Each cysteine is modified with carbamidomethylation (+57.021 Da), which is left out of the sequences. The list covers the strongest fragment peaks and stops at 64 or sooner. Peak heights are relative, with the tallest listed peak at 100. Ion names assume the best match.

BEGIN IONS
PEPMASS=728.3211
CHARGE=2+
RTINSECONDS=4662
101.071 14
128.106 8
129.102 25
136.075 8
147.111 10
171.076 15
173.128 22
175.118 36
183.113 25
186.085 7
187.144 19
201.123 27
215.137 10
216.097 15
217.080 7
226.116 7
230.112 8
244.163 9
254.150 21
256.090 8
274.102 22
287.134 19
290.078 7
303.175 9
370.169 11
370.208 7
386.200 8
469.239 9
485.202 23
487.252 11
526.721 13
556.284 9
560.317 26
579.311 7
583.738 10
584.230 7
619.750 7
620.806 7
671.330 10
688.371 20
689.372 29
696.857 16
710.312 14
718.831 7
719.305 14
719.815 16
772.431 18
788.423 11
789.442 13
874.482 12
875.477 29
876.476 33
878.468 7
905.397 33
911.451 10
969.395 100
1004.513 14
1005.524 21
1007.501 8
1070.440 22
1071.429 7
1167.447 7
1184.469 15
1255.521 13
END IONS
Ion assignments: 175.12: y1 +R | 969.40: y7 | 485.20: y7^2 | 1070.44: y8 +T | 1255.52: y10 +AN | 201.12: b2 +VT | 386.20: b4 +AN | 487.25: b5 +T | 287.13: y2-17 | 905.40: y7-64 | 526.72: y8-18^2 | 1167.45: y9-17 | 583.74: y9-18^2 | 584.23: y9-17^2 | 619.75: y10-17^2 | 183.11: b2-18 | 254.15: b3-18 | 469.24: b5-18 | 173.13: a2 | 244.16: a3 | 719.82: precursor-17^2 | 186.09: internal AN | 216.10: internal NT | 136.08: immonium Y
Possible peptides:
1) VTANTPEEM[+15.9949]YER (0.65)
Measured neutral mass: 1454.628 Da

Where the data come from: Recorded for this sample: organism: Synechococcus; treatment: cyanophage infection. Proteolysis was carried out with trypsin. Spectra were acquired by HCD fragmentation; the instrument was Q Exactive.